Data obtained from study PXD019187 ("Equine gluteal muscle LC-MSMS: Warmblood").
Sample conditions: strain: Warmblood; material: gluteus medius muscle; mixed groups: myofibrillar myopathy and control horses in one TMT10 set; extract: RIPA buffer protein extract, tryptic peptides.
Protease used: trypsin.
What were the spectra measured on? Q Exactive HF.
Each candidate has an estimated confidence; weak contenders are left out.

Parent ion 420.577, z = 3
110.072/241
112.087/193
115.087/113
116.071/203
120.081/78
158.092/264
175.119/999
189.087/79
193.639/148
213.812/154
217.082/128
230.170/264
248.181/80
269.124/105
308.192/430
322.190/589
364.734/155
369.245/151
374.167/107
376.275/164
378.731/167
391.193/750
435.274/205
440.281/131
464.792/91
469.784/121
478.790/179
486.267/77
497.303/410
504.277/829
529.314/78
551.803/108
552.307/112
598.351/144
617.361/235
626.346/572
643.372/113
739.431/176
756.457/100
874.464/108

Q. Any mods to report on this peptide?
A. Yes. Mods: a TMT 6/10/11-plex tag on the N-terminus.

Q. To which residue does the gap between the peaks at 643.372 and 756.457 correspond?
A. Spacing 113.085 -> leucine or isoleucine (L/I), residue mass 113.084.

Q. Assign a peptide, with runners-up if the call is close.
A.
* [TMT6plex]-RAGEILSER - 99%

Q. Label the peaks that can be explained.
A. {"112.087": "imm R-NH3", "158.092": "y1-NH3", "175.119": "y1", "189.087": "int. SE-CO", "193.639": "b1++", "217.082": "int. SE", "230.170": "tag ion", "322.190": "b4++", "374.167": "y3-NH3", "378.731": "b5++", "391.193": "y3", "435.274": "b6++", "440.281": "b2-NH3", "469.784": "b7-H2O++", "478.790": "b7++", "486.267": "y4-H2O", "497.303": "b3-NH3", "504.277": "y4", "617.361": "y5", "626.346": "b4-NH3", "643.372": "b4", "739.431": "b5-NH3", "756.457": "b5", "874.464": "y8"}

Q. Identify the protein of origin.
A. Nebulin (NEB, F6U1P4), residues 3891 to 3899.

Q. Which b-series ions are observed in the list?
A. b1, b4, b5, b6 and b7.